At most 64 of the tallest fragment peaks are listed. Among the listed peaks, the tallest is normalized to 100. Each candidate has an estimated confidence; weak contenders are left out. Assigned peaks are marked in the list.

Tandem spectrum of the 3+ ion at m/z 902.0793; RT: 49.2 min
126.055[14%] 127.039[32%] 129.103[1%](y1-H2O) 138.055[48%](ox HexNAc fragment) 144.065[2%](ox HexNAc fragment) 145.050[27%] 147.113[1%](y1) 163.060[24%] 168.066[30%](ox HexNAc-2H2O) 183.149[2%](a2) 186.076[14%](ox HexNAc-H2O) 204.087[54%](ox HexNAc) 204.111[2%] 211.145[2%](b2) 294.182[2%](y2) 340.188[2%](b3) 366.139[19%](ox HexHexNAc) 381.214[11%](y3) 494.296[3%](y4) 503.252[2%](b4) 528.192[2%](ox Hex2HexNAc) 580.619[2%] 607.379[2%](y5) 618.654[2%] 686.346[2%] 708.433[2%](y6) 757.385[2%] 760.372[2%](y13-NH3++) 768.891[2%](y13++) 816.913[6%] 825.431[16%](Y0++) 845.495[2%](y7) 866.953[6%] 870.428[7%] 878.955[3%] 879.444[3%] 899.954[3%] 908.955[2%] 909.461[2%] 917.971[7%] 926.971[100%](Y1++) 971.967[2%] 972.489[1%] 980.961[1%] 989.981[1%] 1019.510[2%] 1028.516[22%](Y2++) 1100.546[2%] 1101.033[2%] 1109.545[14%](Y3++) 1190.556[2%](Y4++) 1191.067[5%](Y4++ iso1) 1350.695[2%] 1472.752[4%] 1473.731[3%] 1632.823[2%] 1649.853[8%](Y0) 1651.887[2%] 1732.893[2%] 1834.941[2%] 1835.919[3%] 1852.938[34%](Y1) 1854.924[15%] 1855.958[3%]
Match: LPEYTSN(HexNAc2Hex4)HTLISFK (confidence 0.90)
Elemental formula: C116H182N20O53; Calculated monoisotopic mass: 2703.2161 Da; Precursor mass error: -0.0 ppm; Intensity explained: 68%; Bonds covered: 11 of 13; Organism: Aspergillus oryzae; Measured neutral mass: 2703.216 Da

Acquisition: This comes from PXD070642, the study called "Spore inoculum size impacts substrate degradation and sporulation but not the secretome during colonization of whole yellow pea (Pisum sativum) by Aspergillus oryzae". The study covers Lathyrus oleraceus and Aspergillus oryzae RIB40. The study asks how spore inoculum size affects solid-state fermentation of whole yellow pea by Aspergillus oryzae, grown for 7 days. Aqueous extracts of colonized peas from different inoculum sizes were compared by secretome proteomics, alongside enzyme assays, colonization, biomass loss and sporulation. Sample details: material: aqueous extract of colonized pea; time: 7 days; medium: whole yellow pea (solid-state fermentation). Protein digestion was performed with trypsin. Which instrument? Orbitrap Exploris 480.